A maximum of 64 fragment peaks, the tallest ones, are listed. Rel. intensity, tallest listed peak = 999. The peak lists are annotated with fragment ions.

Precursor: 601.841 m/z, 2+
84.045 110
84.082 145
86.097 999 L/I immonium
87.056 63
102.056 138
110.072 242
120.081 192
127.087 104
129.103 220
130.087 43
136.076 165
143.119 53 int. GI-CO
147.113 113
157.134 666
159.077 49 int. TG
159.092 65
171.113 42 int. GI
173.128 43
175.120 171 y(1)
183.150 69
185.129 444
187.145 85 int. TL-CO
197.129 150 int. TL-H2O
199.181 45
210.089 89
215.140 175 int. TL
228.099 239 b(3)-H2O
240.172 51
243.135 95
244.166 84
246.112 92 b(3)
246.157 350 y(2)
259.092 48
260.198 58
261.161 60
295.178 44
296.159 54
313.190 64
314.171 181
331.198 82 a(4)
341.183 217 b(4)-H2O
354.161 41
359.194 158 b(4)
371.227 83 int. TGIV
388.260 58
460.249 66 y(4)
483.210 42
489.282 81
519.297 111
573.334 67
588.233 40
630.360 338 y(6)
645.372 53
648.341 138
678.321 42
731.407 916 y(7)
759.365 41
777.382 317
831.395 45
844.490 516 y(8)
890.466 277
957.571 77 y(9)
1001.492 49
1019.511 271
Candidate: GSTLITGIVDAR, secure
Mods: none
Formula: C51H91N15O18
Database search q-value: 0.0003
Protein match: Apolipoprotein N-acyltransferase (lnt, A0AAW6P0Q6)
Organism: Enterobacter cloacae
Order not shown by the fragments: G1-T3, G7-I8, V9-D10

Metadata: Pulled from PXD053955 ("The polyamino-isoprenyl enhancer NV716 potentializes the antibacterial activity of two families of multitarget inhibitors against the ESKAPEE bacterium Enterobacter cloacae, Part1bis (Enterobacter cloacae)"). This sample is of Enterobacter cloacae origin. Sample details: strain: ATCC 23355; material: cell lysate; extract: streptavidin enrichment of click-labelled proteins. Proteins were subjected to digestion with trypsin. The instrument used was Q Exactive Plus. Fragments with a clear isotope pattern were recalculated as singly charged ions.